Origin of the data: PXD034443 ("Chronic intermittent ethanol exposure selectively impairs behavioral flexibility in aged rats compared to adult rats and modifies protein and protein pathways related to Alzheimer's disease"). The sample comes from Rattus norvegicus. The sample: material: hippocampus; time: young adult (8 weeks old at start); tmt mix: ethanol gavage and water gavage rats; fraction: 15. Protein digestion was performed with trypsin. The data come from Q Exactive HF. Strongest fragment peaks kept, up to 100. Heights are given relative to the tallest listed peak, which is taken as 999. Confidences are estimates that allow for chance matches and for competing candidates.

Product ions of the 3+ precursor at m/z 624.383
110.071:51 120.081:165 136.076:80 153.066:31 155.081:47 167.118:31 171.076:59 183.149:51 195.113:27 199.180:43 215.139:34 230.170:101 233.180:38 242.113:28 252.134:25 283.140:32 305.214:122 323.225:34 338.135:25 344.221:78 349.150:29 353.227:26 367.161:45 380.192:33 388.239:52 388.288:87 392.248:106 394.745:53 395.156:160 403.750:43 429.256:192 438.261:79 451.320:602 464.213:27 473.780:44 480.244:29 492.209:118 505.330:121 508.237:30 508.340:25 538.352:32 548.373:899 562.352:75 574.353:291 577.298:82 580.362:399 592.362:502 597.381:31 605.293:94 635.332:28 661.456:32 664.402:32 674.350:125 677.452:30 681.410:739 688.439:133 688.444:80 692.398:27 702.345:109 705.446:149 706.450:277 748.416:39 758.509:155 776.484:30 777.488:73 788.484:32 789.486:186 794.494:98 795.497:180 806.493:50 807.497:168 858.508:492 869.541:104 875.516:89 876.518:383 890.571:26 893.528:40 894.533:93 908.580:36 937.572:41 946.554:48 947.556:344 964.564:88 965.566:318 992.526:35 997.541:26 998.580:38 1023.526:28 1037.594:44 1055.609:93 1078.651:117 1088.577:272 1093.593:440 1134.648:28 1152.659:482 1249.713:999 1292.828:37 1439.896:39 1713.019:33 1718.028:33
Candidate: [TMTpro]-SISLTSALLTEK[TMTpro] (high)
Chemical formula: C71[13C]14H149N15[15N]4O26
Cleavages seen: 11 of 11
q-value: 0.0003
Residues whose order the peaks leave open: none
Assigned peaks:
- 305.214: whole tag
- 392.248: b1
- 451.320: y1
- 505.330: b2
- 562.352: y2-H2O
- 574.353: b3-H2O
- 580.362: y2
- 592.362: b3
- 677.452: a4
- 681.410: y3
- 705.446: b4
- 776.484: y4-H2O
- 788.484: b5-H2O
- 794.494: y4
- 806.493: b5
- 875.516: b6-H2O
- 893.528: b6
- 946.554: b7-H2O
- 964.564: b7